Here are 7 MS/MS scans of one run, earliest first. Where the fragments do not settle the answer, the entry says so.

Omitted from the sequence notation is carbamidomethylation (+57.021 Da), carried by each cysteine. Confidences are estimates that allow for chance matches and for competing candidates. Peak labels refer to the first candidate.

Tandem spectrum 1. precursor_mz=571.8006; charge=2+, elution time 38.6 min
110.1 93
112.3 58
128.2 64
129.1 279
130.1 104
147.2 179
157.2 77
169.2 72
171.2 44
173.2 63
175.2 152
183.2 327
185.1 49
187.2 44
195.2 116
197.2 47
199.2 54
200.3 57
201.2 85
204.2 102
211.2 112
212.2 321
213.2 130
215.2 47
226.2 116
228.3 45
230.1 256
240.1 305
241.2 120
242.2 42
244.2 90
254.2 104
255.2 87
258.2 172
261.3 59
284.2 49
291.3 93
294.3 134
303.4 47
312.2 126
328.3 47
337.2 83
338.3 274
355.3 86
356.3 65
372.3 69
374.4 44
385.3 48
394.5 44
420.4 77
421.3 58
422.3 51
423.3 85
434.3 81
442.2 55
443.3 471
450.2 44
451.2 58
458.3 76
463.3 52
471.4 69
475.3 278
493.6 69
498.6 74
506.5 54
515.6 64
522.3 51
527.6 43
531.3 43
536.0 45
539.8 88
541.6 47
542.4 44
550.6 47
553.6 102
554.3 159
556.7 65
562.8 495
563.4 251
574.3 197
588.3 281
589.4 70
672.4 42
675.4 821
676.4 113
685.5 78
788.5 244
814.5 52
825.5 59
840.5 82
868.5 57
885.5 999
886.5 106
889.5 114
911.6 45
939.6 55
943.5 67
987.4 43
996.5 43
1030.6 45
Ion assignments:
mz,ion
110.1,imm(H)
157.2,y1-H2O
175.2,y1
230.1,a2
240.1,b2-H2O
258.2,b2
337.2,b3-H2O
338.3,y2
355.3,b3
443.3,y7²⁺
450.2,b4-H2O
451.2,b4-NH3
458.3,y3-NH3
475.3,y3
562.8,precursor-H2O²⁺
574.3,y4
675.4,y5
676.4,y5 13C
788.5,y6
868.5,y7-NH3
885.5,y7
886.5,y7 13C
996.5,y8-H2O
Peptide: QEPITVHYR
How sure: confident, 99%

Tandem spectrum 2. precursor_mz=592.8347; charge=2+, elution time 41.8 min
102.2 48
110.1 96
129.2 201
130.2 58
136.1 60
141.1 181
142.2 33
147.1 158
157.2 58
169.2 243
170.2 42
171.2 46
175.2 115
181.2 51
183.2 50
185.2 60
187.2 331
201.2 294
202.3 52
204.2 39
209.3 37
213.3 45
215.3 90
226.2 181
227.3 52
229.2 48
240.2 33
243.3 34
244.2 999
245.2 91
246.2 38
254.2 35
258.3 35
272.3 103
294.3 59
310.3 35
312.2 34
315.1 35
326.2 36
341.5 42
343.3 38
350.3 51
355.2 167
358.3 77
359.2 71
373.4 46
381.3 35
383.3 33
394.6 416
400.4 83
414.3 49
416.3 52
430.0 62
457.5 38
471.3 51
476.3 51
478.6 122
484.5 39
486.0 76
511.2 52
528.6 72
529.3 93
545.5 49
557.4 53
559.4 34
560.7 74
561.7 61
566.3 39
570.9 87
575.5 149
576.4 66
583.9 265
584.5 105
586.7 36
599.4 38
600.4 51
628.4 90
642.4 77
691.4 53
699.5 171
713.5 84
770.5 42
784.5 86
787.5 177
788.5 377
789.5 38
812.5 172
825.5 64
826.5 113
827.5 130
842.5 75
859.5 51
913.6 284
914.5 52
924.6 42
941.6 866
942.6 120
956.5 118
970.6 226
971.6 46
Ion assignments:
mz,ion
129.2,a1 or y1-H2O
147.1,y1
226.2,y2-H2O
240.2,b2-H2O
244.2,y2
258.3,b2
343.3,a3
355.2,y3-H2O
373.4,y3
400.4,a4
557.4,y5
583.9,precursor-H2O²⁺
600.4,a6
628.4,b6
699.5,b7
784.5,a8
812.5,b8
913.6,a9
924.6,b9-NH3
941.6,b9
942.6,b9 13C
Peptide: RTLGAEALEPK
How sure: likely, 65%
Competing matches: ELDKRGIEPK, unlikely, 25%
The fragments do not clearly separate these candidates.

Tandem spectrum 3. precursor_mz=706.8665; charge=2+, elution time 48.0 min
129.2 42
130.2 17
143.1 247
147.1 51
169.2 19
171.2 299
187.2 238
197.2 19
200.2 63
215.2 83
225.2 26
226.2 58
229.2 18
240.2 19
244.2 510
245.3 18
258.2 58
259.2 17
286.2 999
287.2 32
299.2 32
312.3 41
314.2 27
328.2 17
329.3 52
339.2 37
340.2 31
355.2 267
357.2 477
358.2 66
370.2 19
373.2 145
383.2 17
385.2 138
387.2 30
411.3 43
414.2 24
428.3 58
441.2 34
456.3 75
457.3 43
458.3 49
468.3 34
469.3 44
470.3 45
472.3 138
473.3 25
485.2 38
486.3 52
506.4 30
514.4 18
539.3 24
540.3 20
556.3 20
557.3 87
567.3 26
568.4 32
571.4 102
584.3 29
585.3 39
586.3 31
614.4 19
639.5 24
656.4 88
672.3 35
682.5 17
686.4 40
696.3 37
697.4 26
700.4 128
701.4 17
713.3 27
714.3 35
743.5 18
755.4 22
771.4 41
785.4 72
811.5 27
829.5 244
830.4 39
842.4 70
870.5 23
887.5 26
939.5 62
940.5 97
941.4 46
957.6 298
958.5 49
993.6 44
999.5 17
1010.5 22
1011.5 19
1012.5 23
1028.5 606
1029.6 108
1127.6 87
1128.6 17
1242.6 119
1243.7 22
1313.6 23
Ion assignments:
mz,ion
129.2,y1-H2O
143.1,a2
147.1,y1
171.2,b2
226.2,y2-H2O
244.2,y2
258.2,a3
286.2,b3
355.2,y3-H2O
357.2,a4
373.2,y3
385.2,b4
428.3,a5
456.3,b5
472.3,y4
473.3,y4 13C
567.3,b6-NH3
571.4,y5
584.3,b6
696.3,b7-NH3
700.4,y6
701.4,y6 13C
713.3,b7
811.5,y7-H2O
829.5,y7
830.4,y7 13C
842.4,b8
939.5,y8-H2O
940.5,y8-NH3
941.4,b9
957.6,y8
958.5,y8 13C
1010.5,y9-H2O
1028.5,y9
1029.6,y9 13C
1127.6,y10
1128.6,y10 13C
1242.6,y11
1243.7,y11 13C
1313.6,y12
Peptide: VADVAQEEVVEPK
How sure: confident, 99%

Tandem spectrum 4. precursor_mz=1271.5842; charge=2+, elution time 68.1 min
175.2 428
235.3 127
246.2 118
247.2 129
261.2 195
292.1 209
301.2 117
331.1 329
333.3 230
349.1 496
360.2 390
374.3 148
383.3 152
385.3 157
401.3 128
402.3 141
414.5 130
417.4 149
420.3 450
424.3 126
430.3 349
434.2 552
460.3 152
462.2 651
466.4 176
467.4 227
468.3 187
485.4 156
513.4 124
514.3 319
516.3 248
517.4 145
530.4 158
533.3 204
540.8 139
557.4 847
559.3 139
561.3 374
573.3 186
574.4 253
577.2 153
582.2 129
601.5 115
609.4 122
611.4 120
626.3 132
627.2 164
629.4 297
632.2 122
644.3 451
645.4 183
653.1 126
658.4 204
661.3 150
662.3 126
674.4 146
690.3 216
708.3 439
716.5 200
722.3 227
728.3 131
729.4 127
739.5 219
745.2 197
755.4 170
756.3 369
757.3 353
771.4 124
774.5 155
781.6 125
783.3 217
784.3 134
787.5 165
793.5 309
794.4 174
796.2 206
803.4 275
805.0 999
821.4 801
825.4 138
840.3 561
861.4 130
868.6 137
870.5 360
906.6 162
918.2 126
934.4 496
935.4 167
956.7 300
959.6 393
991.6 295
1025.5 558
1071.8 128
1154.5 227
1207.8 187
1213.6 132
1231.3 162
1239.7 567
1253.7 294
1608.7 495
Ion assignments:
mz,ion
175.2,y1
246.2,y2
292.1,b2
331.1,b3-H2O
333.3,y3
349.1,b3
420.3,y4
434.2,a4
462.2,b4
533.3,a5
557.4,y5
561.3,b5
690.3,b6-H2O
708.3,b6
756.3,y14²⁺
783.3,y7
784.3,y7 13C
803.4,b7-H2O
805.0,y15²⁺
821.4,b7
840.3,y8
861.4,y16²⁺
918.2,y17²⁺
934.4,b8
935.4,b8 13C
991.6,y18²⁺
1025.5,y10
1154.5,y11
1608.7,y15
Peptide: MCGLVM[Oxidation]LLPHGYEGQGPEHSSAR
How sure: confident, 99%

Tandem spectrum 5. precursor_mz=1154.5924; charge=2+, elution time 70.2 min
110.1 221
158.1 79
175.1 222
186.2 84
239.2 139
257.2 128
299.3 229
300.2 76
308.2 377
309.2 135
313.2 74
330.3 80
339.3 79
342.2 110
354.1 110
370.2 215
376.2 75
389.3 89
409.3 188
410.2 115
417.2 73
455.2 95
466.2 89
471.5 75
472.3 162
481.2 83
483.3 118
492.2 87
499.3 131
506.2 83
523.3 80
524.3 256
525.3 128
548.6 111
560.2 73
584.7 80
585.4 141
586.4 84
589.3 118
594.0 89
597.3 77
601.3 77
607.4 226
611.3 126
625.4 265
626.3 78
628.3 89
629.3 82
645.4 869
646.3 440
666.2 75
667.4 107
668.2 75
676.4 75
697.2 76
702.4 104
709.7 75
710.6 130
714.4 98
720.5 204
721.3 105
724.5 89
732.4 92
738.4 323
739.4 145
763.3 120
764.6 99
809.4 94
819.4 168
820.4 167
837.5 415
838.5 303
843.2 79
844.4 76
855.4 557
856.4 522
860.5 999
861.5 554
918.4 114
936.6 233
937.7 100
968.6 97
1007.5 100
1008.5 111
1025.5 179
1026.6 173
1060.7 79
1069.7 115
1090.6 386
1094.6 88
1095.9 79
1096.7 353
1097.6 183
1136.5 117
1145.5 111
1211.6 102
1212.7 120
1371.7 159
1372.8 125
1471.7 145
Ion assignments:
mz,ion
110.1,imm(H)
158.1,y1-NH3
175.1,y1
308.2,b3
409.3,b4
417.2,y4-NH3
506.2,b5-H2O
524.3,b5
607.4,b6-H2O
625.4,b6
626.3,b6 13C
628.3,y6-NH3
645.4,y6
646.3,y6 13C
738.4,b7
739.4,b7 13C
809.4,a8
819.4,b8-H2O
837.5,b8
855.4,y8
936.6,b9
937.7,b9 13C
968.6,y9
1025.5,y10
1096.7,y11
1211.6,b11 or y12
1371.7,y13
1372.8,y13 13C
Peptide: LGHTDTLVVCDAGLPIPNSTAR with an M+1 precursor
How sure: probable, 90%

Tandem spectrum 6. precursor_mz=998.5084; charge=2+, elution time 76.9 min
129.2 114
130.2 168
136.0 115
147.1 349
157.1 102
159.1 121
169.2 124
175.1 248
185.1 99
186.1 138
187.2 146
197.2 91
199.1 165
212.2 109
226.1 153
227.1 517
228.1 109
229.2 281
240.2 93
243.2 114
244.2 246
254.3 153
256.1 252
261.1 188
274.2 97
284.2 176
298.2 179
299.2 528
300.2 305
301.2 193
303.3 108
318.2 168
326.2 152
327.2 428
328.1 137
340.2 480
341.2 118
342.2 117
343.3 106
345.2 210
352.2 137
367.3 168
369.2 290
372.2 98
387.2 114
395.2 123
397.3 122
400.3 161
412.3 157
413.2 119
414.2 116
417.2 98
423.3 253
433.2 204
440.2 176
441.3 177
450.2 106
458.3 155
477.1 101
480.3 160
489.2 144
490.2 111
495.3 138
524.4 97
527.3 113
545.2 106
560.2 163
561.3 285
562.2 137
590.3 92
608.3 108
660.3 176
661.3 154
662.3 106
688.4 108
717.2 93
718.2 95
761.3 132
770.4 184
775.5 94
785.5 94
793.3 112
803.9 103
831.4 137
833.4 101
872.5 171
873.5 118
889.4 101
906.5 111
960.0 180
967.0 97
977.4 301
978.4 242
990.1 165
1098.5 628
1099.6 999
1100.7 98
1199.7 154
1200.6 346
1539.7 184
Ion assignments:
mz,ion
157.1,y1-H2O
159.1,imm(W)
175.1,y1
229.2,b2
303.3,y2
369.2,b4-H2O
387.2,b4
440.2,b5-H2O
458.3,b5
489.2,y3
527.3,a6
560.2,y4
688.4,y5
872.5,y7
873.5,y7 13C
977.4,b10-H2O
1098.5,y9
1199.7,y10
Peptide: IDASAPELTPEALQAWQR
How sure: confident, 99%

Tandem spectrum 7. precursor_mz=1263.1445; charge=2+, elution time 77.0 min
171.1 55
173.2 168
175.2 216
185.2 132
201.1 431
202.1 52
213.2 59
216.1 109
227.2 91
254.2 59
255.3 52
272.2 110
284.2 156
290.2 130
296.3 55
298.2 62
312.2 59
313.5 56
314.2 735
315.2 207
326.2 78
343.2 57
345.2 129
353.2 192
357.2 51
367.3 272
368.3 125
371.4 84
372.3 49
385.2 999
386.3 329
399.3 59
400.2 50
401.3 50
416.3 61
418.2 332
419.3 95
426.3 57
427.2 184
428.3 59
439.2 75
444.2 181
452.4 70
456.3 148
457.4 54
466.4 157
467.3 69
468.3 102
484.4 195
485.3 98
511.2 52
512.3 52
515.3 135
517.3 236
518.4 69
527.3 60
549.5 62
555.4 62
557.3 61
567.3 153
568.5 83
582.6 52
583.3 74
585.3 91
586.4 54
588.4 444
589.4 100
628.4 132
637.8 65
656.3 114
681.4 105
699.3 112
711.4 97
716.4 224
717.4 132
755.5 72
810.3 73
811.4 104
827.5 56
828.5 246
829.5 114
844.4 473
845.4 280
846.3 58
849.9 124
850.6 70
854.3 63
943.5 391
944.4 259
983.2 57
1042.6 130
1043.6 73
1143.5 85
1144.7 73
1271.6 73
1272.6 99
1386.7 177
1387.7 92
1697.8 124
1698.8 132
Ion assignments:
mz,ion
173.2,a2
175.2,y1
201.1,b2
272.2,y2-H2O
290.2,y2
296.3,b3-H2O
314.2,b3
357.2,a4
367.3,b4-H2O
385.2,b4
386.3,b4 13C
401.3,y3-NH3
418.2,y3
419.3,y3 13C
456.3,a5
466.4,b5-H2O
484.4,b5
517.3,y4
518.4,y4 13C
557.3,a6
567.3,b6-H2O
585.3,b6
588.4,y5
589.4,y5 13C
681.4,b7-H2O
699.3,b7 or y6-NH3
716.4,y6
717.4,y6 13C
811.4,b8-NH3
827.5,y7-NH3
828.5,b8
829.5,b8 13C
844.4,y7
845.4,y7 13C
943.5,y8
944.4,y8 13C
1042.6,y9
1043.6,y9 13C
1143.5,y10
1144.7,y10 13C
1271.6,y11
1386.7,y12
1387.7,y12 13C
1697.8,y15
1698.8,y15 13C
Peptide: SILAVTNEPDVDQTVVQQAVQDR
How sure: confident, 99%

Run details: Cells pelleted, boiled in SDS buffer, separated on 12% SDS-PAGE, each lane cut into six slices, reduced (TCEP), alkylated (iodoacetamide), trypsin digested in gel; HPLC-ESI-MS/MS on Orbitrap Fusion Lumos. Sample conditions: organism: Salmonella enterica serovar Typhimurium; material: cells; medium: M9CA medium with glucose. The protein sample was treated with trypsin for digestion. For these measurements the instrument was Orbitrap Fusion Lumos. Fragment m/z values are accurate only to about 0.5.